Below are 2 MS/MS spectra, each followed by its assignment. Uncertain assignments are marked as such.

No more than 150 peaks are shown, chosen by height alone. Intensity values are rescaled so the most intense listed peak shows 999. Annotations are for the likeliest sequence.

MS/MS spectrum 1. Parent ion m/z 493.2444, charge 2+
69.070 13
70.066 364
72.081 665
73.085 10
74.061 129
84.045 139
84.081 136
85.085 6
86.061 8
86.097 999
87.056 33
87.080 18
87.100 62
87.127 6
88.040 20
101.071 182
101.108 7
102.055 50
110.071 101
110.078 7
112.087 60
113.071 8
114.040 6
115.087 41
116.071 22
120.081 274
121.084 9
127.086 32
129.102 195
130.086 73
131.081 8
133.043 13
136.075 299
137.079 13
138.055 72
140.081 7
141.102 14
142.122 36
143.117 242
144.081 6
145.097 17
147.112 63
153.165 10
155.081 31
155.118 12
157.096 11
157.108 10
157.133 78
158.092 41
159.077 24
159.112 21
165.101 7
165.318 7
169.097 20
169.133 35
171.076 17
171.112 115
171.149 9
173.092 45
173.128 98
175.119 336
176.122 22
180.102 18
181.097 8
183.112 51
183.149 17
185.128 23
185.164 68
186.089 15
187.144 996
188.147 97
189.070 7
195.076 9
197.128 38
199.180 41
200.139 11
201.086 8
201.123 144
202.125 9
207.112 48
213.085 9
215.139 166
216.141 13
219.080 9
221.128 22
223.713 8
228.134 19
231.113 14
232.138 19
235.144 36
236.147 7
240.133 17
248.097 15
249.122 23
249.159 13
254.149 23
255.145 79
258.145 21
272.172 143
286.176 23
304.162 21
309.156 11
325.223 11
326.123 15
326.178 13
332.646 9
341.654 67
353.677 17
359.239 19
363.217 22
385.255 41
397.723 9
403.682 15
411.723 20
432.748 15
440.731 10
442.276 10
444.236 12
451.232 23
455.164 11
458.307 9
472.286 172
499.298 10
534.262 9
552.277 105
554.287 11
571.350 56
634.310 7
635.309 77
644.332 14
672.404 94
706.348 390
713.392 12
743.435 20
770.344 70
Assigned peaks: [(175.12, "y1 +R"), (304.16, "y2 +E"), (451.23, "y3 +F"), (552.28, "y4 +T"), (770.34, "y6 +AM[Oxidation]"), (215.14, "b2 +TL"), (286.18, "b3 +A"), (534.26, "b5 +M[Oxidation]T"), (157.11, "y1-H2O"), (158.09, "y1-NH3"), (706.35, "y6-CH4SO"), (197.13, "b2-H2O"), (74.06, "a1"), (187.14, "a2"), (84.05, "imm E-H2O"), (86.10, "imm L/I"), (102.06, "imm E"), (112.09, "imm R-NH3"), (120.08, "imm F"), (87.10, "imm L/I+i"), (121.08, "imm F+i"), (176.12, "y1+i"), (188.15, "a2+i"), (216.14, "b2+i")]
Interpretation: TLAM[Oxidation]TFER as its M+1 isotope - 70%
Measured neutral mass: 984.474 Da (M+1 peak)

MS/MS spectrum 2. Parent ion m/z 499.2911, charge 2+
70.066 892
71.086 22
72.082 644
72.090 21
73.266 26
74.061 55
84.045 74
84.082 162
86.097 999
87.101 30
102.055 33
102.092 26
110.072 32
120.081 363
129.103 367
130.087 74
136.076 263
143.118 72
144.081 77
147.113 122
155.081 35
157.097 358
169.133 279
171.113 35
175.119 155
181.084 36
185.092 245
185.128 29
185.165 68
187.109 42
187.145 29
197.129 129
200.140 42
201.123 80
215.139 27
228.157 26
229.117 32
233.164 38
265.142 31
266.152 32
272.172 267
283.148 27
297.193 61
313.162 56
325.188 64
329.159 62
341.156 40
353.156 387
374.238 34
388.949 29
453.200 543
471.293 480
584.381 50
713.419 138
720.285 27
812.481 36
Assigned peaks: [(147.11, "y1 +K"), (374.24, "y4 +GGI"), (471.29, "y5 +P"), (584.38, "y6 +L"), (713.42, "y7 +E"), (812.48, "y8 +V"), (185.09, "b2 +SP"), (129.10, "y1-H2O"), (130.09, "y1-NH3"), (266.15, "b3-H2O"), (157.10, "a2"), (143.12, "internal-GI-CO"), (155.08, "internal-PG"), (169.13, "internal-PV-CO"), (171.11, "internal-GI"), (197.13, "internal-PV"), (201.12, "internal-VE-CO"), (229.12, "internal-VE"), (325.19, "internal-LPGG"), (70.07, "imm P"), (72.08, "imm V"), (84.05, "imm E-H2O"), (84.08, "imm K-NH3"), (86.10, "imm L/I"), (102.06, "imm E"), (87.10, "imm L/I+i")]
Interpretation: SPVELPGGIK as its M+1 isotope - 99%
PTMs: none
Explained intensity: 65%
Measured neutral mass: 996.568 Da (M+1 peak)

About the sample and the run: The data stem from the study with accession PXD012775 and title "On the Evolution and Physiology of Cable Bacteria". Taxonomy: Candidatus Electronema. Metaproteomics of freshwater sediment enriched in the cable bacterium Candidatus Electronema sp. GS, used to support genome-based models of sulfide oxidation, carbon fixation and long-distance electron transport. Lysate aliquots were solubilized in water or 20–100% formic acid to depolymerize resistant proteins before label-free proteomics. Sediment bead-beaten in Tris buffer; supernatant aliquots lyophilized, treated with 0–100% formic acid, SDS-PAGE with 8 M urea loading buffer, in-gel digestion; label-free nanoLC-MS/MS (Ultimate3000, Q Exactive, HCD); searched against Ca. Electronema GS draft genome. Recorded for this sample: material: freshwater sediment enrichment lysate. Protein cleavage by trypsin. Acquired on Q Exactive. The peak lists were processed by MaxQuant, which moves fragments of known charge to their 1+ m/z.